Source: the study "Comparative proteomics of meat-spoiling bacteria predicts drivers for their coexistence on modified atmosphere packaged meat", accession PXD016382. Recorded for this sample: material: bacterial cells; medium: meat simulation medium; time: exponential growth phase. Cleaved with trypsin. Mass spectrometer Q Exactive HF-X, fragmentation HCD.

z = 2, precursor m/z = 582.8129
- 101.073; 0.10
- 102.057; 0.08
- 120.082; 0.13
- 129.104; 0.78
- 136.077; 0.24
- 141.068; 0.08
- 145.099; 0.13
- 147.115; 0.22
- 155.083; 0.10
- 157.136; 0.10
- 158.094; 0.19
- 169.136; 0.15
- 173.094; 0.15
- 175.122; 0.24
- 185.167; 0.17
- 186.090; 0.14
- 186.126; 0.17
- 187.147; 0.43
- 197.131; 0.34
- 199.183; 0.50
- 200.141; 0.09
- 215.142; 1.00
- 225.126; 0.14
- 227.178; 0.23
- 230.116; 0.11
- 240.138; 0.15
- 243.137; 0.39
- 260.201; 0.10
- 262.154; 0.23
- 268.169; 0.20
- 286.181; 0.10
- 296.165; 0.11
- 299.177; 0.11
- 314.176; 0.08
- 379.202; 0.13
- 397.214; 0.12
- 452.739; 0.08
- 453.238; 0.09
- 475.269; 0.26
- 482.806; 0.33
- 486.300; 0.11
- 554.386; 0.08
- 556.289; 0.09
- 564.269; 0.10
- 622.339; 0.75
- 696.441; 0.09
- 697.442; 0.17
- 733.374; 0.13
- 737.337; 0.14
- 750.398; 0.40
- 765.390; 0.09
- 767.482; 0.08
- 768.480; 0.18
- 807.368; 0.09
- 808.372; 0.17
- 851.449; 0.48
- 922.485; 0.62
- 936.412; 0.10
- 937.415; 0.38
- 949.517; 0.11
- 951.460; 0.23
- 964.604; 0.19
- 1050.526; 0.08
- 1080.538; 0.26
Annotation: 175.122 (y1) | 262.154 (y2) | 475.269 (y4) | 622.339 (y5) | 750.398 (y6) | 851.449 (y7) | 922.485 (y8) | 243.137 (b2) | 314.176 (b3) | 158.094 (y1-NH3) | 733.374 (y6-NH3) | 452.739 (y8-H2O²⁺) | 453.238 (y8-NH3²⁺) | 225.126 (b2-H2O) | 296.165 (b3-H2O) | 397.214 (b4-H2O) | 102.057 (a1) | 215.142 (a2) | 286.181 (a3) | 145.099 (int AT-CO) | 155.083 (int AT-H2O) | 173.094 (int AT) | 230.116 (int TQ) | 101.073 (Q immonium) | 120.082 (F immonium)
Interpretation: ELATQFNVSR
P(correct): 0.99
Modifications: none; Theoretical neutral mass: 1163.5935 Da; Precursor error: +15.2 ppm; Explained intensity: 46%; Cleavages seen: 7 of 9; Protein: GntR family transcriptional regulator (RAK27_08960, A0AAW9JQ40); Organism: Carnobacterium maltaromaticum; Order not fixed by the main ion series: E1-L2, N7-V8